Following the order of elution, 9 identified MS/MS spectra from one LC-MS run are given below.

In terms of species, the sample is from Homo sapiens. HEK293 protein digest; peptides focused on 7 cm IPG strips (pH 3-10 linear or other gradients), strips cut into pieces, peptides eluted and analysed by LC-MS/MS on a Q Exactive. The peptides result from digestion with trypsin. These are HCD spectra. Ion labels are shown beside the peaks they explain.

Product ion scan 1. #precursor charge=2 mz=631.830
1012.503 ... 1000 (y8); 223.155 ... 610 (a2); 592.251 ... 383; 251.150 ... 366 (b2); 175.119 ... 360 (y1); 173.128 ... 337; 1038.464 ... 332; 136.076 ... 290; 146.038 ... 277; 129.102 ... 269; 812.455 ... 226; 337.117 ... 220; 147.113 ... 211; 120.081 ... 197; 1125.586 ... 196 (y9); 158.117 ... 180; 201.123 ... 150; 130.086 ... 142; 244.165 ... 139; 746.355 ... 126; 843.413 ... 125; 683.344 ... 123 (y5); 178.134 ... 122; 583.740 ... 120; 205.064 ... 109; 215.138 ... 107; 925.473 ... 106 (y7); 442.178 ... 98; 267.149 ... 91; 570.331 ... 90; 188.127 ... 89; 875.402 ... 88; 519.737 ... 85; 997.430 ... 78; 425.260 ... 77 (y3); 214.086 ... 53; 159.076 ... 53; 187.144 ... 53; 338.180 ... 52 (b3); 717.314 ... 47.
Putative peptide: HISIEEEHLR
Est. probability: 0.90
Runners-up: none
Monoisotopic mass: 1261.6415 Da
Matched intensity: 37%
Bonds covered: 6 of 9

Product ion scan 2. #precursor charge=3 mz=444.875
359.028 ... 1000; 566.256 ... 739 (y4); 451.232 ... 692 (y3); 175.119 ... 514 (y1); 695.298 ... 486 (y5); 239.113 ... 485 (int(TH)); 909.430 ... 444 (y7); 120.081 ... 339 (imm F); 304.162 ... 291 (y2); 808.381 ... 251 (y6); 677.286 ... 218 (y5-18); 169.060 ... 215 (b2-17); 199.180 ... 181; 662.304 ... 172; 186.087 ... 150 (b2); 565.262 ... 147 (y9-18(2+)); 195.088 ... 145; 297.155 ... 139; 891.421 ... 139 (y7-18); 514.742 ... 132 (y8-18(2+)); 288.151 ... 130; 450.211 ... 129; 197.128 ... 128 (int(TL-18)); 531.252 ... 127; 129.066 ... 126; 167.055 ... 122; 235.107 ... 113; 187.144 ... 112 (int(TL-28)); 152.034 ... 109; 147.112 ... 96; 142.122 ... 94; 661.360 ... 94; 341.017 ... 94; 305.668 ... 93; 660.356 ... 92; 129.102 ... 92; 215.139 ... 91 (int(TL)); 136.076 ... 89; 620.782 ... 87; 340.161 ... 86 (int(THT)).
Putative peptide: GQTHTLEDFQ[+0.9840]R
Est. probability: 0.99
Runners-up: none
Monoisotopic mass: 1331.6106 Da
Matched intensity: 63%
Bonds covered: 8 of 10

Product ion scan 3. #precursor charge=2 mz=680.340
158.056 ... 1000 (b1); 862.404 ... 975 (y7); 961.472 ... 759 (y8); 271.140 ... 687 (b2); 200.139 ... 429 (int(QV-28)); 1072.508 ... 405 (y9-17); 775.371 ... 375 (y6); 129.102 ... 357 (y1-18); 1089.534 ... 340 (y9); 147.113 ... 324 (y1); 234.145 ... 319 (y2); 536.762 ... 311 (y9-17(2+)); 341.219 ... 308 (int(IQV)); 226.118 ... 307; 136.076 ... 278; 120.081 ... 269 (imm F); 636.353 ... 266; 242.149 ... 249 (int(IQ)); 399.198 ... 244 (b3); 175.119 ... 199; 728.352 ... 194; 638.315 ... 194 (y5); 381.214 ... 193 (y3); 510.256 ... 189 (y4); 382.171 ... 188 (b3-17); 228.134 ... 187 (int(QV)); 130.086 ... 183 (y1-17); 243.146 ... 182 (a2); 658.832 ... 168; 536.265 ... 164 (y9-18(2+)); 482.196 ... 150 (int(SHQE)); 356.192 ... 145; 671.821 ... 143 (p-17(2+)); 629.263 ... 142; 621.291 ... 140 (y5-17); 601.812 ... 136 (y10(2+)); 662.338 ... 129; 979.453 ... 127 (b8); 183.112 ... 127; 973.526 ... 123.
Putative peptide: [+43.0058]-NIQVSHQEFSK
Est. probability: 0.90
Runners-up: none
Monoisotopic mass: 1358.6579 Da
Matched intensity: 82%
Bonds covered: 10 of 10

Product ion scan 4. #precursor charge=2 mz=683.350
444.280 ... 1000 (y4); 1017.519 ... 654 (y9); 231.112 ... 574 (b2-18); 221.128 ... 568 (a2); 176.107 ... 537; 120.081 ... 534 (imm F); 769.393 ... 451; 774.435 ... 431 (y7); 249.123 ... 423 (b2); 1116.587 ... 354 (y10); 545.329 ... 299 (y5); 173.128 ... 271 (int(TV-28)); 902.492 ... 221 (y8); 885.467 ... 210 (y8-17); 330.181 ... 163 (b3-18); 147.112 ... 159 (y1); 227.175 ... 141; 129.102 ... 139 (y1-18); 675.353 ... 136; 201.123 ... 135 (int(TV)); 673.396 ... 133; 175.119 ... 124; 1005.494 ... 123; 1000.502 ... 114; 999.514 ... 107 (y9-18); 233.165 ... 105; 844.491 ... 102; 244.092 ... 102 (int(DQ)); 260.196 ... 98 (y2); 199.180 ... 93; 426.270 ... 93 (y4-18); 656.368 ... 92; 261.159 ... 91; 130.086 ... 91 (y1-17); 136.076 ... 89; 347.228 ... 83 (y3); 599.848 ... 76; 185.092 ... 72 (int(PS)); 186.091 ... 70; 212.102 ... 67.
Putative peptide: FTVDQTQTPSLK as its M+1 isotope
Est. probability: 0.90
Runners-up: none
Monoisotopic mass: 1363.6983 Da
Matched intensity: 73%
Bonds covered: 9 of 11

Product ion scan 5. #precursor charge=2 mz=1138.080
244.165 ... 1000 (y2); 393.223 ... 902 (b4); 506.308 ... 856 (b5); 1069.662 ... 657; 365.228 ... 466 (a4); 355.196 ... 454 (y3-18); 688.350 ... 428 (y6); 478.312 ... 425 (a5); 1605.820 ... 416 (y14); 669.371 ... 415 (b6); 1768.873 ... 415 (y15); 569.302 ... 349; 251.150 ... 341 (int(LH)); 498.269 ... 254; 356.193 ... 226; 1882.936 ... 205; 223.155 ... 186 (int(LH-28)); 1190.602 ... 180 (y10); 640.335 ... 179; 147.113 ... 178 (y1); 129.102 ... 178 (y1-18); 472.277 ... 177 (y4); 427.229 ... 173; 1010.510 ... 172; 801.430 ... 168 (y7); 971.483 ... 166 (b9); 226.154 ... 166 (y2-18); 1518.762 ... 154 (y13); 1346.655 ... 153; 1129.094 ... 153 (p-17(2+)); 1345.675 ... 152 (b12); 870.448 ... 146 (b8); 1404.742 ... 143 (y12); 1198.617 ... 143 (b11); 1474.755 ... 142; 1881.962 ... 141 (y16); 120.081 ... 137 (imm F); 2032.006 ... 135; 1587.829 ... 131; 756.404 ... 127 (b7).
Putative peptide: AALHLYSNTLNFQISEVEPK as its M+1 isotope
Est. probability: 0.90
Runners-up: none
Monoisotopic mass: 2273.1692 Da
Matched intensity: 76%
Bonds covered: 14 of 19

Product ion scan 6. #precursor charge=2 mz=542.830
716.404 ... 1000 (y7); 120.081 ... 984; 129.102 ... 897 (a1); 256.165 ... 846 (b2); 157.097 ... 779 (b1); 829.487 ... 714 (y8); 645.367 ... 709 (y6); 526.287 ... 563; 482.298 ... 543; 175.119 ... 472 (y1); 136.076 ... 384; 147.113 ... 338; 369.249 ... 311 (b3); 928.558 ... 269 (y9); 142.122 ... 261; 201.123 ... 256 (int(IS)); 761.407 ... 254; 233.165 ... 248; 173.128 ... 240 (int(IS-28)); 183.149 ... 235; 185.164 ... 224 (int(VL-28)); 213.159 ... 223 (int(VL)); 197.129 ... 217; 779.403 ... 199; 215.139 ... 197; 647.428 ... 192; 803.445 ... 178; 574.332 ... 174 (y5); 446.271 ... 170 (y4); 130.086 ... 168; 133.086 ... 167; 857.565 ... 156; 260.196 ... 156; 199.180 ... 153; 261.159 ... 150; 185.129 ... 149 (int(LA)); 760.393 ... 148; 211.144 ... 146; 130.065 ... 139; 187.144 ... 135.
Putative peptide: [+43.0058]-IVLAAQAISR
Est. probability: 0.90
Runners-up: none
Monoisotopic mass: 1083.6400 Da
Matched intensity: 54%
Bonds covered: 7 of 9

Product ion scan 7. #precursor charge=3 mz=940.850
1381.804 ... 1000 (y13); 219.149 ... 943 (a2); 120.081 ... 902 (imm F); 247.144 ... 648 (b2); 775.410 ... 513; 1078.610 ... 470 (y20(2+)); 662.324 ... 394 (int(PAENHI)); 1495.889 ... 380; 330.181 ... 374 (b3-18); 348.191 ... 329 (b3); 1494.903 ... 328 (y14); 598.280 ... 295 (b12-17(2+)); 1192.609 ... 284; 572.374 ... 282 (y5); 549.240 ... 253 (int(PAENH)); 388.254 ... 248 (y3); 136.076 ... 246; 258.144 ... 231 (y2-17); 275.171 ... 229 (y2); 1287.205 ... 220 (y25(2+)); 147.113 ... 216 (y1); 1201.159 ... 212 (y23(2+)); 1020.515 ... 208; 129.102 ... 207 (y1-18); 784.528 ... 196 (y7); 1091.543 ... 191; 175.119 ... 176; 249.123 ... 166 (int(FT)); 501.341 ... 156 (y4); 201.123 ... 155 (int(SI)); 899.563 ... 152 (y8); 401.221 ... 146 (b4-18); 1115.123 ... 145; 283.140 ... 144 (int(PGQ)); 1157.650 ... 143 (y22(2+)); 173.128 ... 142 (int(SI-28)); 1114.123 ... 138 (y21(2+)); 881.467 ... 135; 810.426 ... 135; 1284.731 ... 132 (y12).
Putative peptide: VFTASSAPAENHILPGQSIDLVALLQK as its M+1 isotope
Est. probability: 0.90
Runners-up: none
Monoisotopic mass: 2818.5229 Da
Matched intensity: 80%
Bonds covered: 16 of 26

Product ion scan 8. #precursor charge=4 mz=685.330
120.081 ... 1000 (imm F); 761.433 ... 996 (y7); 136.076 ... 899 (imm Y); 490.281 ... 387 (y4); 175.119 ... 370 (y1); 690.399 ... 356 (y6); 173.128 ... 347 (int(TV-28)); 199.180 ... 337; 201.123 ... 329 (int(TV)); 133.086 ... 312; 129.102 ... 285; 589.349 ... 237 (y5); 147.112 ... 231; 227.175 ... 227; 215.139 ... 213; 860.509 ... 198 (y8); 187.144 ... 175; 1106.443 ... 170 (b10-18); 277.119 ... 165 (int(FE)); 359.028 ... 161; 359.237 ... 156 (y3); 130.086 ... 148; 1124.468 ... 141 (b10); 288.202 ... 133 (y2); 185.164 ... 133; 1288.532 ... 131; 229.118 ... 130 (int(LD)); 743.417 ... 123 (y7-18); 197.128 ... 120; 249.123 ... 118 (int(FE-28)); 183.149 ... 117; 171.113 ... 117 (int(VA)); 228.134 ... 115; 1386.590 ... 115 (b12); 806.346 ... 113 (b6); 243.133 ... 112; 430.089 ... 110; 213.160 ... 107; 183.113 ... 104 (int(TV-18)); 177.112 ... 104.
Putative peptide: YNYHLDSSGSYVFENTVATVMALR as its M+1 isotope
Est. probability: 0.90
Runners-up: none
Monoisotopic mass: 2736.2854 Da
Matched intensity: 68%
Bonds covered: 11 of 23

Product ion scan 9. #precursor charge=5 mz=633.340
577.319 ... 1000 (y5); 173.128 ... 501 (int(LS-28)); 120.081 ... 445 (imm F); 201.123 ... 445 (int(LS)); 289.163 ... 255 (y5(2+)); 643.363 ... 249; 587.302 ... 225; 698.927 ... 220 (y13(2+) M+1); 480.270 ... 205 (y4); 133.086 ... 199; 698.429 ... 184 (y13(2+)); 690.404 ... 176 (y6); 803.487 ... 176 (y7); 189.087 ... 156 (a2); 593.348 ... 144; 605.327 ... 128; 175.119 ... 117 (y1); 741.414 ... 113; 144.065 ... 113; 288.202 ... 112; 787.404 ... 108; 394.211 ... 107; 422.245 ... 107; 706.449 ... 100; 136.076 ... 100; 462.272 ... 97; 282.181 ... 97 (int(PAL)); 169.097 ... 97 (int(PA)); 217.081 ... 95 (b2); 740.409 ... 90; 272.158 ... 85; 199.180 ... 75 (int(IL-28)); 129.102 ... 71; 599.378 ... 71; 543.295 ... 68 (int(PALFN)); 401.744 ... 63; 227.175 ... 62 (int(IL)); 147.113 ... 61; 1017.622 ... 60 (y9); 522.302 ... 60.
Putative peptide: DTPALFNFTTQELSSNPPLATILIPPHAR as its M+1 isotope
Est. probability: 0.85
Runners-up: anything else [0.15]
Monoisotopic mass: 3160.6557 Da
Matched intensity: 65%
Bonds covered: 8 of 28